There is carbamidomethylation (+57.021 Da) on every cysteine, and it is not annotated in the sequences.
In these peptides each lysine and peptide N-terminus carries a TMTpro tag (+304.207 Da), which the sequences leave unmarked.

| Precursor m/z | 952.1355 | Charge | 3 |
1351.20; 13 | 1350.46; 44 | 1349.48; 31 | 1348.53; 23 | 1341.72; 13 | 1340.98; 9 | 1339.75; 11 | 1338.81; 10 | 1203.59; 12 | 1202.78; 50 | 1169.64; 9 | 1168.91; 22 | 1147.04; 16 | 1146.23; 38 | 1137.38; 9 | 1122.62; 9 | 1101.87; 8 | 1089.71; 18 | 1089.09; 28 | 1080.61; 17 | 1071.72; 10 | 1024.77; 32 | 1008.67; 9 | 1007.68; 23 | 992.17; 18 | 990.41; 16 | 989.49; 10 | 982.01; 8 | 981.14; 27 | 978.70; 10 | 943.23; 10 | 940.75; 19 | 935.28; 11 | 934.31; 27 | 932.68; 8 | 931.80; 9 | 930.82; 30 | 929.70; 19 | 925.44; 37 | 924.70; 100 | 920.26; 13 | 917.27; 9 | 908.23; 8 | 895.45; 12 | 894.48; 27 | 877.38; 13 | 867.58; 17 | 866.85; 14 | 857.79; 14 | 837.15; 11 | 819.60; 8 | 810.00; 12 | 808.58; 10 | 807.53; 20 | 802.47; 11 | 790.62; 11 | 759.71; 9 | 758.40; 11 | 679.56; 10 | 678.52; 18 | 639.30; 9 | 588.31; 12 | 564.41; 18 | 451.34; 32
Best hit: VDREYEECMSEDLSENIK
ID confidence: 99%
PTMs: only the fixed ones
Molecular formula: C107[13C]14H194N26[15N]4O44S2
Explained intensity: 45%
Protein: Kinetochore protein NDC80 homolog (NDC80, O14777)
Location: 607-624
Taxon: Homo sapiens
Measured neutral mass: 2853.385 Da
Residues the ladder does not order: V1-D2, R3-M9
Fragment assignments:
m/z 451.34: y1
m/z 564.41: y2
m/z 678.52: y3
m/z 679.56: y3 isotope
m/z 802.47: b10 2+
m/z 807.53: y4
m/z 808.58: y4 isotope
m/z 866.85: b11 2+
m/z 894.48: y5
m/z 895.45: y5 isotope
m/z 924.70: b12 2+
m/z 981.14: b13 2+
m/z 1007.68: y6
m/z 1008.67: y6 isotope
m/z 1024.77: b14 2+
m/z 1089.09: b15 2+
m/z 1122.62: y7
m/z 1146.23: b16 2+
m/z 1168.91: y16 2+
m/z 1202.78: b17 2+
m/z 1338.81: y9

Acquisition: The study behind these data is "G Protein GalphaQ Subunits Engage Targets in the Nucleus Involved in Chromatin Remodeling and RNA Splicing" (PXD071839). The specimen is from Homo sapiens. Conditions of this sample: strain: HEK293A; material: cells; extract: streptavidin pulldown of biotinylated proteins; multiplexed conditions: Galphaq(Q209L)-TurboID, Galphaq(wild type)-TurboID, TurboID-CaaX control. Digestion was done with trypsin. Acquired on Orbitrap Fusion with CID. Low-resolution MS/MS; allow 0.5 m/z on fragment masses.